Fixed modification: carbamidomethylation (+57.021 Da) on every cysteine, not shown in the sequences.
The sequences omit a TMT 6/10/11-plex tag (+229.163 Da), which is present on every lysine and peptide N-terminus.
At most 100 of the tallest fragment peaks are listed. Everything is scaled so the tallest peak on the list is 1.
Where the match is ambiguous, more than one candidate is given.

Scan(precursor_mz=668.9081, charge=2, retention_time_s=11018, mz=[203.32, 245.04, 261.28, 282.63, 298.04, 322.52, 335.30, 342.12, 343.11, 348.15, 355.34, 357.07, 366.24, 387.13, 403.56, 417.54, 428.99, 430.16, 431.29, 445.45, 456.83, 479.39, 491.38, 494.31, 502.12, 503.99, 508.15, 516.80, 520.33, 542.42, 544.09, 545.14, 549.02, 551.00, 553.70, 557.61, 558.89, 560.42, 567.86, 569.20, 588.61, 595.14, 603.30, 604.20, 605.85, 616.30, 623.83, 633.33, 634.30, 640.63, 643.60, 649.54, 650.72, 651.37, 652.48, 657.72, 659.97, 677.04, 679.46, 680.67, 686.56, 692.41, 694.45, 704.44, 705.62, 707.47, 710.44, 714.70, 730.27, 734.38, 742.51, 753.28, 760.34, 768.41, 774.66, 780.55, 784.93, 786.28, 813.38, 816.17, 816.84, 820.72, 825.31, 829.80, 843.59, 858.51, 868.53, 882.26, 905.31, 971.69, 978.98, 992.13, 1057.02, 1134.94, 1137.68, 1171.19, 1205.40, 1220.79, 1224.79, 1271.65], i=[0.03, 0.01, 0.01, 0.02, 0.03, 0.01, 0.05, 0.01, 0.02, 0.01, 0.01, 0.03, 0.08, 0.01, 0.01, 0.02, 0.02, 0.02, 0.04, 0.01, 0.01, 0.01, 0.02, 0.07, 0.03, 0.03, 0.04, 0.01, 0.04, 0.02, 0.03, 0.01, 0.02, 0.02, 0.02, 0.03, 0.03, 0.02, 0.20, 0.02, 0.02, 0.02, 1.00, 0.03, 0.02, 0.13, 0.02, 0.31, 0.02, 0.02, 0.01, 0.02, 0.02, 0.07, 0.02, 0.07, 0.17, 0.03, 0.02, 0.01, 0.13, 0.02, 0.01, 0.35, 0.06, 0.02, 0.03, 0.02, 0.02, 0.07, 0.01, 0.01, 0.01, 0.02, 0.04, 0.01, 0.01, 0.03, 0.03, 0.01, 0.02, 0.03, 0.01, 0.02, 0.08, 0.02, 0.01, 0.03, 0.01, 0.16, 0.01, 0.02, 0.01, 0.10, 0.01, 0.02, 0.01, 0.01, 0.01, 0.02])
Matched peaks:
ion	m/z
y2	203.32
b1	343.11
y3	366.24
b3	603.30
b3 isotope	604.20
y6	633.33
y6 isotope	634.30
parent-H2O++	659.97
b4-H2O	686.56
b4	704.44
b4 isotope	705.62
y7	734.38
b7	971.69
b8	1134.94
Ranked matches:
1. LLFTPGLYAL (very strong)
Mods: only the fixed ones
Elemental formula: C64[13C]4H106N11[15N]O15
Mass error: +0.8 ppm
Organism: Paratrimastix pyriformis
Termini: one end was not made by the enzyme
Stretches of unproven order: L2-F3, P5-L7, A9-L10

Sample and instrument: Sample species: Paratrimastix pyriformis. Recorded for this sample: material: cells; tmt channels: differential centrifugation subcellular fractions (LOPIT). Digestion was done with trypsin. Instrument and fragmentation method: Orbitrap Fusion, CID. Low-resolution MS/MS; allow 0.5 m/z on fragment masses.